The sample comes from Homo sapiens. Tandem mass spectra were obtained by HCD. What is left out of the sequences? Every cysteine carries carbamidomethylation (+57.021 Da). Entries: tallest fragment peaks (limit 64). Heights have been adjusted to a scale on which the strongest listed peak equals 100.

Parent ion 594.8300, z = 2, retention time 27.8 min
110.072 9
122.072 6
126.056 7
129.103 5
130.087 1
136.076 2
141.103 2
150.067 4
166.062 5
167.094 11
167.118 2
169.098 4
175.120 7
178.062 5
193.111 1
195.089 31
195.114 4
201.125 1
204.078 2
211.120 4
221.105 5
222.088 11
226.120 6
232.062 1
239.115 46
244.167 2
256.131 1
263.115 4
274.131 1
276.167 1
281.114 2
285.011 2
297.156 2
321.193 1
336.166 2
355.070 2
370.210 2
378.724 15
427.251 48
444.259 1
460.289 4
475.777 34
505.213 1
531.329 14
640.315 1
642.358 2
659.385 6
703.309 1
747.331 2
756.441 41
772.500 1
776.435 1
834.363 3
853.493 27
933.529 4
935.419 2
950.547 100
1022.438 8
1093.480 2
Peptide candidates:
1) THPPPQAALTR | confident, 99%
Elemental formula: C52H85N17O15 | Theoretical neutral mass: 1187.6411 Da | Precursor error: +3.6 ppm | Cleavages seen: 8 of 10 | From protein: Inhibin beta E chain (INHBE, P58166) | Residues: 64-74 | Organism: Homo sapiens | Residues the ladder does not order: T1-H2, A8-L9
Annotated peaks: 175.120 y1; 276.167 y2; 460.289 y4; 531.329 y5; 659.385 y6; 756.441 y7; 378.724 y7^2+; 853.493 y8; 427.251 y8^2+; 950.547 y9; 475.777 y9^2+; 239.115 b2; 336.166 b3; 642.358 y6-NH3; 321.193 y6-H2O^2+; 370.210 y7-NH3^2+; 933.529 y9-NH3; 221.105 b2-H2O; 211.120 a2; 167.118 PP-CO internal; 195.114 PP internal; 226.120 PQ internal; 297.156 PQA internal; 110.072 imm H